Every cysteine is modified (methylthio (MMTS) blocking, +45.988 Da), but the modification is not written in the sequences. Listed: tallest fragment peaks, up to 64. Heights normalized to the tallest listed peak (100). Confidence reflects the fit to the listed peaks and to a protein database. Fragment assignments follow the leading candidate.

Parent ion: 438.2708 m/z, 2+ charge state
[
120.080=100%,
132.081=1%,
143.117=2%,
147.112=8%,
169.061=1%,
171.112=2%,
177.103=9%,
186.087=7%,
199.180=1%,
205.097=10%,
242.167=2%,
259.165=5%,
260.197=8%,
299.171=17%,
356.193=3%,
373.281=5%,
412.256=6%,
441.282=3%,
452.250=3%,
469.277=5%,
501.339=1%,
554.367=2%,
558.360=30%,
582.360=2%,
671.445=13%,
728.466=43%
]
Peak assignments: immonium F = 120.080 | y7 = 728.466 | y5 = 558.360 | IGQ internal = 299.171 | y6 = 671.445 | b2 = 205.097 | a2 = 177.103 | y2 = 260.197 | y1 = 147.112 | GQ internal = 186.087 | IGQL internal = 412.256 | y3 = 373.281 | GIGQ internal = 356.193 | GI internal = 171.112 | GI-28 internal = 143.117 | y4 = 501.339
Sequences that fit:
1. FGIGQLIK (0.99)
Share of listed intensity explained: 91%
Observed mass: 874.527 Da
Cleavage: one end was not made by the enzyme
Residues whose order the peaks leave open: none

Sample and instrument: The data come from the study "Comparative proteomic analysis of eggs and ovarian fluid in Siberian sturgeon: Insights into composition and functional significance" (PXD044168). Organism: Acipenser baerii. Egg proteins extracted in urea/CHAPS lysis buffer; FASP digestion with TCEP/MMTS and trypsin; Evosep One 88 min gradient on C18 AQ column; Orbitrap Exploris 480 data-dependent acquisition, top 40, HCD NCE 30%. The protease used was trypsin. Acquired on Orbitrap Exploris 480.